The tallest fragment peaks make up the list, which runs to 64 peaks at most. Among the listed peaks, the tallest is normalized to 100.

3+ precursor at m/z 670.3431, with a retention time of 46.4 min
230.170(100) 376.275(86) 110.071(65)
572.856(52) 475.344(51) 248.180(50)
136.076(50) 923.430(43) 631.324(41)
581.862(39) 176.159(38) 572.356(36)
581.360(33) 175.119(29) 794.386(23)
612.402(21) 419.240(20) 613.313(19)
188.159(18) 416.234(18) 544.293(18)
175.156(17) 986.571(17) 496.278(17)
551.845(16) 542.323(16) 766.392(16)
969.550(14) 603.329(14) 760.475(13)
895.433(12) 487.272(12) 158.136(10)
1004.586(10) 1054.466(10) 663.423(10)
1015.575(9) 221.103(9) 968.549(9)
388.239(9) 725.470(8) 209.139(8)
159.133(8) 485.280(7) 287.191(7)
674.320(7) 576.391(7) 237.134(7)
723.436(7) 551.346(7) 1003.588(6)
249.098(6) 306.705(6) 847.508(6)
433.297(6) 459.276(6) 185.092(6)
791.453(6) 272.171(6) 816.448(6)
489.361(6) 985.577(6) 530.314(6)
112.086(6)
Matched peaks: intact tag (230.170); y1 (376.275); immonium H (110.071); y2 (475.344); immonium Y (136.076); b7 (923.430); b5 (631.324); b6 (794.386); y3 (612.402); y5-NH3(2+) (419.240); b5-H2O (613.313); b2 (416.234); b4 (544.293); a6 (766.392); a5 (603.329); a7 (895.433); b3 (487.272); b8 (1054.466); a2 (388.239); int. HV-CO (209.139); b1 (287.191); int. HV (237.134); y4-NH3 (723.436); y3(2+) (306.705); a3 (459.276)
Peptide call: (tmt)-GEAGSYEMTNQHVK(tmt), probability 0.99
Mods: a TMT 6/10/11-plex tag on the N-terminus and a TMT 6/10/11-plex tag on K14 | Formula: C80[13C]8H139N21[15N]2O28S | Calculated monoisotopic mass: 2008.0090 Da | Cleavages seen: 11 of 13 | Protein match: CTD small phosphatase-like protein 2 (CTDSPL2, Q05D32) | Neutral mass: 2008.007 Da

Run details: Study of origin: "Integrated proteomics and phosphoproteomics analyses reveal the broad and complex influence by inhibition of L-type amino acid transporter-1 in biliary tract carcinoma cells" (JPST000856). In terms of species, the sample is from Homo sapiens. Sample conditions: strain: KKU-213; material: biliary tract cancer cells; extract: IMAC phosphopeptide enrichment. enzyme=trypsin. The mass spectrometer used for acquisition was Q Exactive.